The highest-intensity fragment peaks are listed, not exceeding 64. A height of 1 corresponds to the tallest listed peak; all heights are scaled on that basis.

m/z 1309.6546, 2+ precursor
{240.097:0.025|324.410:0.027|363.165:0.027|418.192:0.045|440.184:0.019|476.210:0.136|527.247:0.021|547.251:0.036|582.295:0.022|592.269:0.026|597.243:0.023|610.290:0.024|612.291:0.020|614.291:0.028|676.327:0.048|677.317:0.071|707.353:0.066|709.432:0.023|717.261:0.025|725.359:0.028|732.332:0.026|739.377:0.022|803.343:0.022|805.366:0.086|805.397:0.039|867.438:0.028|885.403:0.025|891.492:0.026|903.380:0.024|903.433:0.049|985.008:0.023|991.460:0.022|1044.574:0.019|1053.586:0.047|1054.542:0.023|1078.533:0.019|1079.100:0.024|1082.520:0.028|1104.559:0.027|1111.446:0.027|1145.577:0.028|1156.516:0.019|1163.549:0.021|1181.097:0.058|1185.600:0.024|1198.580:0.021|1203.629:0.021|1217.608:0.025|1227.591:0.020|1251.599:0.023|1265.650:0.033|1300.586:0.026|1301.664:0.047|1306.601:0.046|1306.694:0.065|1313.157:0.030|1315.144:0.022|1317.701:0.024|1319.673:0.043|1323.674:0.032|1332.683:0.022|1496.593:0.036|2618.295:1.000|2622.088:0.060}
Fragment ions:
476.210	y4
676.327	y6 +SL
805.366	y7 +E
1145.577	y21^2+
1181.097	y22^2+ +A
240.097	b2-H2O
440.184	b4-H2O
610.290	b6-H2O
885.403	b8-H2O
2618.295	p
Putative peptide: EQAEAVQFSIVEALQAVESLDADR
Match confidence: 90%
Modified residues: none; Calculated mass: 2617.2871 Da; Share of listed intensity explained: 47%; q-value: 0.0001; Protein: NAD-specific glutamate dehydrogenase GdhZ (gdhZ, A0A0H3C571); Position in protein: 708-731; Taxon: Caulobacter vibrioides; Measured neutral mass: 2617.295 Da; Order taken from the database: E1-Q2, E4-V17, S19-L20, D21-R24

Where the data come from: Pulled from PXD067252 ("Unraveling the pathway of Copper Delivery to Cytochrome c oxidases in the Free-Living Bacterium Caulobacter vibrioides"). Source species: Caulobacter vibrioides NA1000. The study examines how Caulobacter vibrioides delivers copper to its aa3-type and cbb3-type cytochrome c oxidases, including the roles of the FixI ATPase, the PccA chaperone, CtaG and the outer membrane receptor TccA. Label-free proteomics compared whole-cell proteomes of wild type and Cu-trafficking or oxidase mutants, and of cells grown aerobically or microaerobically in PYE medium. Conditions of this sample: strain: NA1000; material: whole cells. The protease used was trypsin. Run on timsTOF Pro.